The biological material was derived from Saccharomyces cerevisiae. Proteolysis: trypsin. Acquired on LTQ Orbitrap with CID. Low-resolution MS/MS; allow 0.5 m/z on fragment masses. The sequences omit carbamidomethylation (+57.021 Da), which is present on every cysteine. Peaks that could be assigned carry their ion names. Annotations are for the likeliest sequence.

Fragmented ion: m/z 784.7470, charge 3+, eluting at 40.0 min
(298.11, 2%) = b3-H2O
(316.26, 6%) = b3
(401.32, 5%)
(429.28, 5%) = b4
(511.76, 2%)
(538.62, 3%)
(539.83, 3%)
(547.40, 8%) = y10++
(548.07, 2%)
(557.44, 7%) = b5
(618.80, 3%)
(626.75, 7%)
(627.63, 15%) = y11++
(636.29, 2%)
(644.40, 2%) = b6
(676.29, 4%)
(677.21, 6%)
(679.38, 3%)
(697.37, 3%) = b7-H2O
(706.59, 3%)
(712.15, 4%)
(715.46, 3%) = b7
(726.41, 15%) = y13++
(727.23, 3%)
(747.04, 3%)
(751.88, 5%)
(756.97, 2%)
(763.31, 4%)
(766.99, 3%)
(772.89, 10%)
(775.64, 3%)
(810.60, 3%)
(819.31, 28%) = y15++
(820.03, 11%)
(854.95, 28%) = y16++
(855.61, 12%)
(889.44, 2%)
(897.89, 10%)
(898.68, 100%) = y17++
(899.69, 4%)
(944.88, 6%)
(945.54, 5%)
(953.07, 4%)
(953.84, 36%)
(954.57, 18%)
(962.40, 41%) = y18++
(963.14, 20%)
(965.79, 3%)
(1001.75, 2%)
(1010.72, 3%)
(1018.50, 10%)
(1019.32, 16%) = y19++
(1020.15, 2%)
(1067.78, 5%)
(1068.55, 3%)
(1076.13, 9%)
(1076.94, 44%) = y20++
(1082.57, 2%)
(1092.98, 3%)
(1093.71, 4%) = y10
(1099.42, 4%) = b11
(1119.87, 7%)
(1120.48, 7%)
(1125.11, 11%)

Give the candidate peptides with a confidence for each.
#1 LSDLQSAADVVCPTGDLNK[+4.0251]VNK[+4.0251] (prob. 0.99)

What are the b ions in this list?
b3, b4, b5, b6, b7 and b11.

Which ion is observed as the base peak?
m/z 898.68 represents y17++, namely the last 17 residues (SAADVVCPTGDLNKVNK), charge 2+.

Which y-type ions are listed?
y10, y11, y13, y15, y16, y17, y18, y19 and y20.

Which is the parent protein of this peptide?
Homoaconitase, mitochondrial (LYS4, P49367), residues 345 to 366.